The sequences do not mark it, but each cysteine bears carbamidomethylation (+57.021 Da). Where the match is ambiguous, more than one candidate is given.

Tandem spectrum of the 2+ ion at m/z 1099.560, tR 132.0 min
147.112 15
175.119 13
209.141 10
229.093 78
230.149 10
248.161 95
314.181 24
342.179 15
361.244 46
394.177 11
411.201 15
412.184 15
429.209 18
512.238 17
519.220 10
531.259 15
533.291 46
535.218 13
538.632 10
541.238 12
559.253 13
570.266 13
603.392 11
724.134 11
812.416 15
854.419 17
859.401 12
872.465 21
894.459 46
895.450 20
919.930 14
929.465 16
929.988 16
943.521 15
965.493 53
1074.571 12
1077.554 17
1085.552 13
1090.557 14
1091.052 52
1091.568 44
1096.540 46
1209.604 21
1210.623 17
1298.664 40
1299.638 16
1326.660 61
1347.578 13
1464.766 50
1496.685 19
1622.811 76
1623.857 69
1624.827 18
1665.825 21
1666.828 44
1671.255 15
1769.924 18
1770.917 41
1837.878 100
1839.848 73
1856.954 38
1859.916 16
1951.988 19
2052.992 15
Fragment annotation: y1 +K = 147.112, y2 +T = 248.161, y3 +I = 361.244, y5 +GD = 533.291, y8 +PLE(na) = 894.459, y9 +A = 965.493, y10 +M = 1096.540, y11 +I = 1209.604, y14 +GVV = 1464.766, y17 +FGT = 1769.924, y18 +S = 1856.954, b3 +GGN = 229.093, b4 +L = 342.179, b5 +S = 429.209, b17 = 1665.825, b19 +GD = 1837.878, y2-H2O = 230.149, y19-H2O = 1951.988, b5-H2O = 411.201, b5-NH3 = 412.184, b6-NH3 = 559.253, b12-NH3 = 1085.552, a4 = 314.181, parent-H2O++ = 1090.557, parent-NH3++ = 1091.052
Matches:
- GGNLSFGTGVVIMAPLEGDITK and a sodium ion in place of a proton (+21.982 Da), position not fixed by the fragments	0.90
Source protein: Uncharacterized protein (B9G79_09075, A0A1Z3NDC5)
Location: 111-132
Measured neutral mass: 2197.105 Da

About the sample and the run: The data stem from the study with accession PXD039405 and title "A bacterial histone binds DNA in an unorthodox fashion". Peptides were generated by digestion with trypsin. Tandem mass spectra were obtained by HCD.